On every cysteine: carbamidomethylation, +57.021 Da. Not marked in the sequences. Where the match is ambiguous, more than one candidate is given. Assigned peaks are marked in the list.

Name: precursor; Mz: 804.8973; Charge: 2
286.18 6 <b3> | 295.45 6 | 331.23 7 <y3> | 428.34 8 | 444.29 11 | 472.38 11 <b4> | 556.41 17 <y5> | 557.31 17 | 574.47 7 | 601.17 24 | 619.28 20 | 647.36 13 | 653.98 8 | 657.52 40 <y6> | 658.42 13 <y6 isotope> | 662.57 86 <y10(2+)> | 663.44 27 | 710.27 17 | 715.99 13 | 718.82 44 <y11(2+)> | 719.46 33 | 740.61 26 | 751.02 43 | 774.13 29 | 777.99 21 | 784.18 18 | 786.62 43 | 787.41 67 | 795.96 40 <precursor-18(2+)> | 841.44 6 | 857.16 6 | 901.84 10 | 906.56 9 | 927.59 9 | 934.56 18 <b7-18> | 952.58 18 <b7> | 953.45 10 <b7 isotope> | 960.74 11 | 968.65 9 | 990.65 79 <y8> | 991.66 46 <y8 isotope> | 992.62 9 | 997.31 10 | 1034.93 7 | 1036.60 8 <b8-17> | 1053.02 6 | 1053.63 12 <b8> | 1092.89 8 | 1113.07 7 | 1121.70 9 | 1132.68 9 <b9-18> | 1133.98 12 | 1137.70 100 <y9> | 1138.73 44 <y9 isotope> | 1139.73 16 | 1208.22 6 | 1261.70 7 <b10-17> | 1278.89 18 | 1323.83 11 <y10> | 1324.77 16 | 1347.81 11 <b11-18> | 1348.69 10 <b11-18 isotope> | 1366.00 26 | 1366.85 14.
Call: TAIWFWM[Oxidation]TPQSPK
ID confidence: 65%
Other candidates: TALWFWM[Oxidation]TPQSPK (prob. 35%)
Mass alone cannot separate the I and L versions.

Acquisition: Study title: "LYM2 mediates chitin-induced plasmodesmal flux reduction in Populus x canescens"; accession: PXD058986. The sample is from Populus tremula x Populus alba. Recorded for this sample: strain: INRA 717-1B4; material: leaf; extract: chitin bead affinity pull-down, SDS-PAGE gel slice in-gel tryptic digest. The sample was digested using trypsin. The mass spectrometer used for acquisition was LTQ Orbitrap Velos. Fragment masses are of low resolution, good to about 0.5 m/z.